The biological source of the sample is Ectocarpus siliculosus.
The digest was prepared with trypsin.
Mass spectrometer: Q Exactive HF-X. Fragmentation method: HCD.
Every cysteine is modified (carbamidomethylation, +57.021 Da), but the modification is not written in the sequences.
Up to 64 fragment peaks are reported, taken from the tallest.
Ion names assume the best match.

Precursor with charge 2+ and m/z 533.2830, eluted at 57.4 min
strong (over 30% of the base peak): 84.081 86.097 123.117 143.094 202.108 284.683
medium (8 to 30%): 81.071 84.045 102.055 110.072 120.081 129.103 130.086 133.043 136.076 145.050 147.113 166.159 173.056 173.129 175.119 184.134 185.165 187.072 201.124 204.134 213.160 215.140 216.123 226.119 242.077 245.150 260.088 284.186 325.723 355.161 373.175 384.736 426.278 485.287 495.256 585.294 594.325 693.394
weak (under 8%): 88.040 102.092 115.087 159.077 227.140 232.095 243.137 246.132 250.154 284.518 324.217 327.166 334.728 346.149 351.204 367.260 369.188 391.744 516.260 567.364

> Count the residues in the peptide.
A total of 11 residues.

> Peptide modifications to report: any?
No.

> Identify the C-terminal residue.
Lysine (K).

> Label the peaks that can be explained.
147.11 y1, 204.13 y2, 351.20 y3, 495.26 y5, 594.33 y6, 693.39 y7, 173.06 b2, 260.09 b3, 373.18 b4, 129.10 y1-H2O, 130.09 y1-NH3, 242.08 b3-H2O, 355.16 b4-H2O, 88.04 a1, 232.10 a3, 84.08 immonium K-NH3, 86.10 immonium L/I, 120.08 immonium F

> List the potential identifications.
DGSLVVGSFGK (firm, 99%)

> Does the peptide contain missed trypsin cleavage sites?
It has none.